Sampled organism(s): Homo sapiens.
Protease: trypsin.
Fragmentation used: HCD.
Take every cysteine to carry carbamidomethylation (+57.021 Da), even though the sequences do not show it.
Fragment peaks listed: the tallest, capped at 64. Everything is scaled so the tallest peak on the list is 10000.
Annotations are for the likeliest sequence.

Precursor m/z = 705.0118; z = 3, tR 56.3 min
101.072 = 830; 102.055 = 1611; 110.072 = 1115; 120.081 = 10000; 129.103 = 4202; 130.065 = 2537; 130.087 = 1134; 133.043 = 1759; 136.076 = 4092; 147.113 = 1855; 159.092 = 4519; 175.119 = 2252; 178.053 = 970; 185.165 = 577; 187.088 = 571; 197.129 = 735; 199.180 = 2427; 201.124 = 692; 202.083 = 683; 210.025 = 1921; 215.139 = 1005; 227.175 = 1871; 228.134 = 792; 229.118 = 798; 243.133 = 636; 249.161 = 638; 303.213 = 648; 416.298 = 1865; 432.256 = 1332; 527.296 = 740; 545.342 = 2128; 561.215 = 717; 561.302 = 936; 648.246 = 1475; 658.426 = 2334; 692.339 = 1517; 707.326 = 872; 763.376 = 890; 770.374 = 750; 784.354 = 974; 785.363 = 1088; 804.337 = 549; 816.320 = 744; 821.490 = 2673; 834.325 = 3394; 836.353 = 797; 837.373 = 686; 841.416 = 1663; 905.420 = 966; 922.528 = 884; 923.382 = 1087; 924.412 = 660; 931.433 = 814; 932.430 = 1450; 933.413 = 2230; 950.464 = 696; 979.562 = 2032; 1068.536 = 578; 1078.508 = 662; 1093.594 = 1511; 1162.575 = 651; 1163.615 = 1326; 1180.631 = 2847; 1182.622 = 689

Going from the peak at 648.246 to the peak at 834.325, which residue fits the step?
A residue mass of 186.079, that of tryptophan (W), matches the observed gap of 186.079.

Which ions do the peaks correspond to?
147.113 = y1, 303.213 = y2, 416.298 = y3, 545.342 = y4, 658.426 = y5, 821.490 = y6, 922.528 = y7, 979.562 = y8, 1093.594 = y9, 1180.631 = y10, 561.215 = b5, 648.246 = b6, 834.325 = b7, 129.103 = y1-H2O, 130.087 = y1-NH3, 1163.615 = y10-NH3, 816.320 = b7-H2O, 102.055 = immonium E, 136.076 = immonium Y, 159.092 = immonium W

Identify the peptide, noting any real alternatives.
1) KSDDDSWVSNGTYLELRK (high)

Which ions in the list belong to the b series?
b5, b6 and b7.

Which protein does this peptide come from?
Oxysterol-binding protein-related protein 3 (OSBPL3, Q9H4L5), residues 857 to 874.

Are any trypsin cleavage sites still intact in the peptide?
2; cleavage was missed after K1 and R17.

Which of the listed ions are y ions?
y1, y2, y3, y4, y5, y6, y7, y8, y9 and y10.